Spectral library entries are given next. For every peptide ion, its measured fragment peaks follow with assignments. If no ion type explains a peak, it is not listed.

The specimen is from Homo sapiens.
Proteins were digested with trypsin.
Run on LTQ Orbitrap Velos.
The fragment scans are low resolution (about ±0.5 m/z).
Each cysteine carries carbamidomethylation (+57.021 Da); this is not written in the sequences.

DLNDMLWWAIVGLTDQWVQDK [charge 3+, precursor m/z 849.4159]
#1 390.2/278 y3
#2 489.2/400 y4
#3 644.7/587 y11^2
#4 675.3/703 y5
#5 702.4/530 b6
#6 830.1/698 y14^2
#7 888.3/621 b7
#8 918.4/550 y7
#9 923.1/1000 y15^2
#10 1019.4/812 y8
#11 1029.6/566 b17^2
#12 1070.1/293 b18-H2O^2
#13 1074.4/522 b8
#14 1078.9/483 b18^2
#15 1142.8/281 b19^2
#16 1145.5/314 b9
#17 1150.6/346 y19-H2O^2
#18 1159.7/708 y19^2
#19 1189.5/593 y10
#20 1357.7/425 b11
#21 1414.7/319 b12
Est. probability: 0.99